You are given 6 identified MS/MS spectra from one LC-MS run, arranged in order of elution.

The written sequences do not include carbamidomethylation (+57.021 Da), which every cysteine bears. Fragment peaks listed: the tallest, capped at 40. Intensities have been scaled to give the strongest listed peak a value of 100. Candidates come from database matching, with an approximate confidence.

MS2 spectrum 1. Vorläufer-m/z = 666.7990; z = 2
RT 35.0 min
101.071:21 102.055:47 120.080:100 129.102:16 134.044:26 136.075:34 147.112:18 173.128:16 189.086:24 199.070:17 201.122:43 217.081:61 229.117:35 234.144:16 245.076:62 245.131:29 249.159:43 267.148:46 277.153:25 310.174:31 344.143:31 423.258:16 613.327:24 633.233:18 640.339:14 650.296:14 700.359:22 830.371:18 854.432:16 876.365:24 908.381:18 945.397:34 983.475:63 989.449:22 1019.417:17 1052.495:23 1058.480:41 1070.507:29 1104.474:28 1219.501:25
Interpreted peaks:
  134.04 y1 +D
  633.23 y6
  876.37 y8 +RS
  989.45 y9 +I
  1104.47 y10 +D
  1219.50 y11 +D
  229.12 b2 +ID
  344.14 b3 +D
  613.33 b5 +IR
  700.36 b6 +S
  854.43 b8 +PG
  983.48 b9 +E
  1070.51 b10 +S
  245.08 y2-H2O
  1052.50 b10-H2O
  201.12 a2
  189.09 int. ES-CO
  199.07 int. ES-H2O
  217.08 int. ES
  102.06 imm. E
Candidate sequences:
1. IDDIRSPGESED (prob. 99%)
Formula: C53H85N15O25
Precursor error: -0.5 ppm
Source protein: T-complex protein 1 subunit epsilon (CCT5, A0A671XH78)
Measured neutral mass: 1331.583 Da

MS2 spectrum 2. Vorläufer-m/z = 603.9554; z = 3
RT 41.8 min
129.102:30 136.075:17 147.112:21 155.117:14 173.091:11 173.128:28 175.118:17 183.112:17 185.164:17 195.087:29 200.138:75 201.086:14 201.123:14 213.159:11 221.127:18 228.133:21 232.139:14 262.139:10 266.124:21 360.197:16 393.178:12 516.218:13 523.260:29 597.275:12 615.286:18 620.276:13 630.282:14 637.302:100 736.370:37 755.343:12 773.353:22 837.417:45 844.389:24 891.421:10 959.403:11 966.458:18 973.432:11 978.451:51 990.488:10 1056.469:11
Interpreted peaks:
  175.12 y1 +R
  232.14 y2 +G
  360.20 y3 +Q
  523.26 y4 +Y
  637.30 y5 +N
  736.37 y6 +V
  837.42 y7 +T
  966.46 y8 +E
  195.09 b2 +GH
  266.12 b3 +A
  516.22 b5 +YS
  615.29 b6 +V
  773.35 b8 +TG
  844.39 b9 +A
  973.43 b10 +E
  620.28 y5-NH3
  597.28 b6-H2O
  755.34 b8-H2O
  1056.47 b11-H2O
  173.09 int. AE-CO
  173.13 int. VT-CO
  183.11 int. VT-H2O
  201.09 int. AE
  201.12 int. VT
  136.08 imm. Y
Candidate sequences:
1. GHAYSVTGAETVNYQGR (prob. 99%)
Formula: C77H116N24O27
Precursor error: +0.1 ppm
Source protein: calpain-2 (LOC115597148, A0A671YQ70)
Measured neutral mass: 1808.844 Da

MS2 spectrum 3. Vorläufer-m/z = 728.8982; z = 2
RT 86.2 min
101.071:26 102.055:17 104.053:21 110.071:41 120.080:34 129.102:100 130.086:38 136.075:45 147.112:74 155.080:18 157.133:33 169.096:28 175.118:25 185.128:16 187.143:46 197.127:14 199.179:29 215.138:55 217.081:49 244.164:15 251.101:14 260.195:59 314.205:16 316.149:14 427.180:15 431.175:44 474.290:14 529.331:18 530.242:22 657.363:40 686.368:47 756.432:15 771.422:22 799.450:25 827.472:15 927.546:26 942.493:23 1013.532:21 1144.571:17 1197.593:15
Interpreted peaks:
  147.11 y1 +K
  260.20 y2 +I
  474.29 y4 +VD
  686.37 y6 +PD
  799.45 y7 +L
  927.55 y8 +K
  217.08 b2 +TD
  316.15 b3 +V
  431.18 b4 +D
  530.24 b5 +V
  771.42 b7 +KL
  1197.59 b11
  129.10 y1-H2O
  130.09 y1-NH3
  427.18 int. PDVD
Candidate sequences:
1. TDVDVKLPDVDIK (prob. 99%)
Formula: C64H109N15O23
Precursor error: -0.2 ppm
Source protein: AHNAK nucleoprotein (AHNAK, A0A671VWS5)
Measured neutral mass: 1455.782 Da

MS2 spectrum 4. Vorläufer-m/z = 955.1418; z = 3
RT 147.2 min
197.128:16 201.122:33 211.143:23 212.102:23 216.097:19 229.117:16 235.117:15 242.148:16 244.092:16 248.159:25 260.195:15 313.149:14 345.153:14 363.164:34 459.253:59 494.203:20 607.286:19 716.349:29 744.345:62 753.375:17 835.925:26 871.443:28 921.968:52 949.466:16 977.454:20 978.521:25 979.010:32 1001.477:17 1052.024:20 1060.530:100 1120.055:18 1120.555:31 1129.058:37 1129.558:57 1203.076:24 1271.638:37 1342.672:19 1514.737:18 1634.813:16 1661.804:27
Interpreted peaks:
  248.16 y2 +TK
  459.25 y4 +PN
  1060.53 y18++
  1129.06 y19++ +H
  363.16 b3 +FSQ
  494.20 b4 +M
  607.29 b5 +L
  744.35 b6 +H
  1203.08 b20++
  1052.02 y18-NH3++
  1120.06 y19-H2O++
  345.15 b3-H2O
  716.35 a6
  949.47 precursor-NH3+++
  211.14 int. PI
  212.10 int. PN
  216.10 int. SQ
  235.12 int. HP
  313.15 int. PNT
  1120.56 y19-H2O++ isotope
  1129.56 y19++ isotope
Candidate sequences:
1. FSQMLHPIFEEASNIVREEFPNTK (prob. 90%)
Formula: C129H195N33O39S
Precursor error: +0.9 ppm
Source protein: Endoplasmic reticulum protein 44 (ERP44, A0A671UG09)
Measured neutral mass: 2862.404 Da

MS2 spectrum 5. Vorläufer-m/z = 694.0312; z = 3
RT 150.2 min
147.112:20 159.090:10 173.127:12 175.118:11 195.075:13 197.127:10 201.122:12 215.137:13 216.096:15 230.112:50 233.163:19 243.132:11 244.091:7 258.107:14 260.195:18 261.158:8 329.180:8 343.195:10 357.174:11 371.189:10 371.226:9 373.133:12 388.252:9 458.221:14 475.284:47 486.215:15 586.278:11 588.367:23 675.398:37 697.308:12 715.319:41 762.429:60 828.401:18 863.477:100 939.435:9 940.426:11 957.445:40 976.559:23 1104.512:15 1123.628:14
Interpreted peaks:
  147.11 y1 +K
  260.20 y2 +L
  388.25 y3 +Q
  475.28 y4 +S
  588.37 y5 +I
  675.40 y6 +S
  762.43 y7 +S
  863.48 y8 +T
  976.56 y9 +L
  1123.63 y10 +F
  230.11 b2 +TQ
  343.20 b3 +L
  458.22 b4 +D
  586.28 b5 +Q
  715.32 b6 +E
  828.40 b7 +I
  957.45 b8 +E
  1104.51 b9 +F
  371.23 y3-NH3
  697.31 b6-H2O
  939.44 b8-H2O
  940.43 b8-NH3
  173.13 int. SI-CO
  197.13 int. LT-H2O
  201.12 int. SI
  215.14 int. LT
  216.10 int. SQ
  233.16 int. FL-CO
  243.13 int. EI
  244.09 int. DQ
  258.11 int. QE
  261.16 int. FL
  329.18 int. ISQ
  357.17 int. QLD
  371.19 int. QEI
  373.13 int. DQE
  486.22 int. LDQE
Candidate sequences:
1. TQLDQEIEFLTSSISQLK (prob. 99%)
Formula: C91H150N22O33
Precursor error: -0.9 ppm
Source protein: Prefoldin subunit 5 (PFDN5, A0A671W2N2)
Measured neutral mass: 2079.072 Da

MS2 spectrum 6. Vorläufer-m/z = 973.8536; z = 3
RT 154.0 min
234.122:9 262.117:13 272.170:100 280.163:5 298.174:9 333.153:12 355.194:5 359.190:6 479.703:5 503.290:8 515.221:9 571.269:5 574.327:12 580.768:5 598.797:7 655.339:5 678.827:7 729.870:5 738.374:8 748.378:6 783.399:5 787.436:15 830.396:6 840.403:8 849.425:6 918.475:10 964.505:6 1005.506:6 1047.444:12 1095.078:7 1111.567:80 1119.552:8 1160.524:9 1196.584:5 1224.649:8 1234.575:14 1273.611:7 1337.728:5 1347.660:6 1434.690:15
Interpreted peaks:
  272.17 y2 +PR
  830.40 y7
  1111.57 y10 +PAL
  1224.65 y11 +I
  1337.73 y12 +L
  262.12 b2 +NF
  333.15 b3 +A
  1196.58 b11
  234.12 a2
Candidate sequences:
1. NFATNTLGTYILTTALIPALTNVEDPR (prob. 90%)
Formula: C131H211N33O42
Precursor error: +0.0 ppm
Measured neutral mass: 2918.539 Da
Apparently also in the isolation window: CSRDELGASAILTISLDNSMGGVATQVR, charge 3, m/z 974.48; its peaks: y4 503.29, y5 574.33, y8 787.44, y9 918.48, y10 1005.51, b10 1047.44, y11 1119.55, b11 1160.52, y12 1234.58, b12 1273.61, y13 1347.66, y14 1434.69

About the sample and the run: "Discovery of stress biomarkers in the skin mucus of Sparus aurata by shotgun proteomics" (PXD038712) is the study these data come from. The sample comes from Sparus aurata. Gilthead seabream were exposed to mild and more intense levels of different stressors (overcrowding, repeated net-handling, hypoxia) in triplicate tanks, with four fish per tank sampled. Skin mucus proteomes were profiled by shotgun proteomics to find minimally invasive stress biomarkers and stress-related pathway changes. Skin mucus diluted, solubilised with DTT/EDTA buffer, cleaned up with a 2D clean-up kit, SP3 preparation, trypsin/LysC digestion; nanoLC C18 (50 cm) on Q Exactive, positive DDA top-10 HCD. Sample conditions: material: skin mucus; treatment: hypoxia. Digestion protease: trypsin. Spectra from Q Exactive.